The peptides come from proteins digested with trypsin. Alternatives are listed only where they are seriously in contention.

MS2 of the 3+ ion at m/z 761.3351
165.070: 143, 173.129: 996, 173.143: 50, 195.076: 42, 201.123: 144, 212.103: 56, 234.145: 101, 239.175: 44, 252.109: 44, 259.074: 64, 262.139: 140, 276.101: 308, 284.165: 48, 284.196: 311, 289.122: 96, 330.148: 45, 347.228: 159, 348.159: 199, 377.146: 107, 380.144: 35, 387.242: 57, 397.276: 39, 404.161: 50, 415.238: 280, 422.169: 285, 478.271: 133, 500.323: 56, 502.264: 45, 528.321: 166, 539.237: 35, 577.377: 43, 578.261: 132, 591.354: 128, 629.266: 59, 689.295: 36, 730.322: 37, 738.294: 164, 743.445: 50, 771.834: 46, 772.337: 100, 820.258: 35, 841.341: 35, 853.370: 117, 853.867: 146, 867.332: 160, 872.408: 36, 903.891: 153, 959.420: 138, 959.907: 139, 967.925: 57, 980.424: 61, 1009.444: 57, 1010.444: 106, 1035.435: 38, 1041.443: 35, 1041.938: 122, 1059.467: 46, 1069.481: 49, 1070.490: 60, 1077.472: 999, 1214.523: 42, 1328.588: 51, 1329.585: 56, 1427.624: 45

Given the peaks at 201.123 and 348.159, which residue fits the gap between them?
The distance between the peaks is 147.036, which fits the residue mass of methionine (M) with oxidation, 147.035.

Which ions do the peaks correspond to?
262.139 y2+; 422.169 y3+; 578.261 y5+; 738.294 y6+; 867.332 y7+; 980.424 y8+; 1077.472 y9+; 539.237 y9++; 1214.523 y10+; 1328.588 y11+; 1427.624 y12+; 771.834 y13++; 853.370 y14++; 903.891 y15++; 967.925 y16++; 1041.443 y17++; 201.123 b2+; 348.159 b3+; 404.161 y3-H2O+; 1059.467 y9-H2O+; 959.420 y16-NH3++; 1009.444 y17-CH4SO++; 330.148 b3-H2O+; 173.129 a2+; 252.109 internal NH; 276.101 internal M[+15.9949]Q; 377.146 internal M[+15.9949]QT; 380.144 internal TYD; 853.867 y14++ iso1; 1329.585 y11+ iso1

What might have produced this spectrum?
SIM[+15.9949]QTYDVNHPLEC[+57.0215]GVC[+57.0215]DK 99%